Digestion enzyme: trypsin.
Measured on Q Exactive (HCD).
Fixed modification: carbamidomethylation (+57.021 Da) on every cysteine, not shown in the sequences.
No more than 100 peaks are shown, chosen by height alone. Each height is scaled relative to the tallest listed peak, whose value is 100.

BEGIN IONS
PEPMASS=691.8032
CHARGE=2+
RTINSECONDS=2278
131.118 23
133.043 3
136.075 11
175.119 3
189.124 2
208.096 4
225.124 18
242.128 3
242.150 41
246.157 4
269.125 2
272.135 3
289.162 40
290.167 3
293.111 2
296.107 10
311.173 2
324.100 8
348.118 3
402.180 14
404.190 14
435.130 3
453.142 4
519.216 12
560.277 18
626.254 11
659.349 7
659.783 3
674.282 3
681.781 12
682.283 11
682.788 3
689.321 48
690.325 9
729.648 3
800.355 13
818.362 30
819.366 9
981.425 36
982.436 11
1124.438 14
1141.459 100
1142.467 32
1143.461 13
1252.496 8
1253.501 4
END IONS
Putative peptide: LQCYEGLDDNR
ID confidence: very high
Calculated mass: 1381.5932 Da
Mass error: -1.0 ppm
Cleavages seen: 8 of 10
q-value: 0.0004
Order not shown by the fragments: L1-Q2, G6-L7
Fragment assignments:
y1+: 175.119
y2+: 289.162
y3+: 404.190
y4+: 519.216
y6+: 689.321
y7+: 818.362
y8+: 981.425
y9+: 1141.459
b2+: 242.150
b3+: 402.180
y2-NH3+: 272.135
y7-H2O+: 800.355
y9-NH3+: 1124.438
y10-NH3+: 1252.496
y10-H2O++: 626.254
b2-NH3+: 225.124
YE internal: 293.111
CY-CO internal: 296.107
CY internal: 324.100
CYE-H2O internal: 435.130
CYE internal: 453.142
imm C(cam): 133.043
imm Y: 136.075
y2+ isotope: 290.167
y6+ isotope: 690.325
y7+ isotope: 819.366
y8+ isotope: 982.436
y9+ isotope: 1142.467
y9+ 2nd isotope: 1143.461
y10-NH3+ isotope: 1253.501